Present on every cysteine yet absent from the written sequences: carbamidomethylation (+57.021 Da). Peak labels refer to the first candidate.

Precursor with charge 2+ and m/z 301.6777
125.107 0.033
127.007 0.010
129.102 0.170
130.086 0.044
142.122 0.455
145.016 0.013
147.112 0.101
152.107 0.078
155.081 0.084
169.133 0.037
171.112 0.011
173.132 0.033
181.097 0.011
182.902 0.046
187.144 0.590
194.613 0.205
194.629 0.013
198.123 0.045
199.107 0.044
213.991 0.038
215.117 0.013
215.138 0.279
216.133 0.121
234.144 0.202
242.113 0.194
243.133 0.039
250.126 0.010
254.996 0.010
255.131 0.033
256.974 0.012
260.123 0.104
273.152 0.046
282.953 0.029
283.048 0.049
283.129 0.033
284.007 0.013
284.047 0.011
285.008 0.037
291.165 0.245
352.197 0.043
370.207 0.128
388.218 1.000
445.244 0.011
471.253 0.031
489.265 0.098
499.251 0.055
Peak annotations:
147.112 → y1+ +K
234.144 → y2+ +S
291.165 → y3+ +G
388.218 → y4+ +P
194.613 → y4++
489.265 → y5+ +T
215.138 → b2+ +IT
129.102 → y1-H2O+
130.086 → y1-NH3+
216.133 → y2-H2O+
273.152 → y3-H2O+
370.207 → y4-H2O+
471.253 → y5-H2O+
187.144 → a2+
155.081 → int PG
171.112 → int TP-CO
181.097 → int TP-H2O
199.107 → int TP
242.113 → int PGS
Ranking:
- ITPGSK	98%
Molecular formula: C26H47N7O9
Calculated monoisotopic mass: 601.3435 Da
Error: -4.4 ppm
Intensity explained: 73%
Cleavages seen: 5 of 5
Precursor neutral mass: 601.341 Da

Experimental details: The material is from Homo sapiens. The sample was digested using trypsin. The experiment used HCD for fragmentation.